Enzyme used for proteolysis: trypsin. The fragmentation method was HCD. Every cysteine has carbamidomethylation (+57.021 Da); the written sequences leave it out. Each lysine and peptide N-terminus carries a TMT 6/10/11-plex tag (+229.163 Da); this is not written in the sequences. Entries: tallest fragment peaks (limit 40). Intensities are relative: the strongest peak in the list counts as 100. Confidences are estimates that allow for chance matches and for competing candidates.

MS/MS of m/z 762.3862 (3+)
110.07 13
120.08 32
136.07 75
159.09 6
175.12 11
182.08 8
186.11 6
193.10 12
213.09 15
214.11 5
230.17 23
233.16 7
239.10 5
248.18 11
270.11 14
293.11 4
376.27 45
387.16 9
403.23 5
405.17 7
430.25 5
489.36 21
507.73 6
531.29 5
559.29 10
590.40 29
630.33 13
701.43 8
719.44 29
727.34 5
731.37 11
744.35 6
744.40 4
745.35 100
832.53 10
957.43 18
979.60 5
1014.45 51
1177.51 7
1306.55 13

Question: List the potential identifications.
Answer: AEEADPDGYEFLETLK [confident]

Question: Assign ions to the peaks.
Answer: b5 (745.35), imm. Y (136.07), b8 (1014.45), y1 (376.27), imm. F (120.08), y4 (719.44), y3 (590.40), cleaved tag (230.17), y2 (489.36), b7 (957.43), int DP (213.09), int PDG (270.11), b4 (630.33), b10 (1306.55), y5 (832.53), b3 (559.29), y4-H2O (701.43), b9 (1177.51), a3 (531.29), b2 (430.25), b5-H2O (727.34), y6 (979.60), int YE (293.11)

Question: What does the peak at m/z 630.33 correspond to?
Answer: The peak at m/z 630.33 belongs to b4, i.e. the first 4 residues (AEEA), charge 1+.

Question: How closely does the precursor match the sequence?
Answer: The expected m/z is 762.3912, making the error -6.5 ppm.

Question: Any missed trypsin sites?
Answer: Zero missed sites.

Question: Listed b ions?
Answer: b2, b3, b4, b5, b7, b8, b9 and b10.